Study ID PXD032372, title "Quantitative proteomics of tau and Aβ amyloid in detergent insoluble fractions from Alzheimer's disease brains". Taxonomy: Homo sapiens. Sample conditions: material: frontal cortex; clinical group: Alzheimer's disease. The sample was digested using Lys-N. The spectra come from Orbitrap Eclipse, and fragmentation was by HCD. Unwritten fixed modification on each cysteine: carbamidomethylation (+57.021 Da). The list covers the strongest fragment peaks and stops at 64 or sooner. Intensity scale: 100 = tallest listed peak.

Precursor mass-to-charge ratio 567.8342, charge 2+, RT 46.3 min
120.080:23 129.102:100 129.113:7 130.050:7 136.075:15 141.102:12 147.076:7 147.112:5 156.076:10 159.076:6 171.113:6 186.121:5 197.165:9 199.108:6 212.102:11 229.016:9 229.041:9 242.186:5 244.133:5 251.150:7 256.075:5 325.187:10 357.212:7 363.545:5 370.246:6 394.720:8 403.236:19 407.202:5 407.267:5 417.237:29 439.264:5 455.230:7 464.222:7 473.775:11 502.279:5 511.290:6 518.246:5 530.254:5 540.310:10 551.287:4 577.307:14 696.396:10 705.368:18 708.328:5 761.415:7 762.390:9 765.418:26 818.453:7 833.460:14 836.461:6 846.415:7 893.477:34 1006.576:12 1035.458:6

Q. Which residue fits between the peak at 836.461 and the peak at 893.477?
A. For a gap of 57.016, the match is glycine (G), with residue mass 57.021.

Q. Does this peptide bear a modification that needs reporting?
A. No, none to report.

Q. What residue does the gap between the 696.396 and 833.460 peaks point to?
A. The peaks are 137.064 apart, matching histidine (H) with residue mass 137.059.

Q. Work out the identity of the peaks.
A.
439.264 → y4
540.310 → y5
765.418 → y7
836.461 → y8
893.477 → y9
1006.576 → y10
242.186 → b2
370.246 → b4
696.396 → b7
833.460 → b8
417.237 → b8(2+)
473.775 → b9(2+)
502.279 → b10(2+)
171.113 → y2-18
818.453 → y8-18
464.222 → PQTH internal
577.307 → PQTHL internal

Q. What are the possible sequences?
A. {"KLGAPQTHLGL": "very strong"}

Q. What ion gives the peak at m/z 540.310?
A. The peak at m/z 540.310 is assigned to y5, which represents the last 5 residues (THLGL), charge 1+.

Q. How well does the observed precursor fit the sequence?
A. The computed m/z is 567.8351; the error is therefore -1.6 ppm.

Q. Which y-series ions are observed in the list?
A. y4, y5, y7, y8, y9 and y10.

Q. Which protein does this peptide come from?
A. EF-hand domain-containing protein D1 (EFHD1, Q9BUP0), residues 121 to 131; the same sequence is also encoded elsewhere (other genes: 1).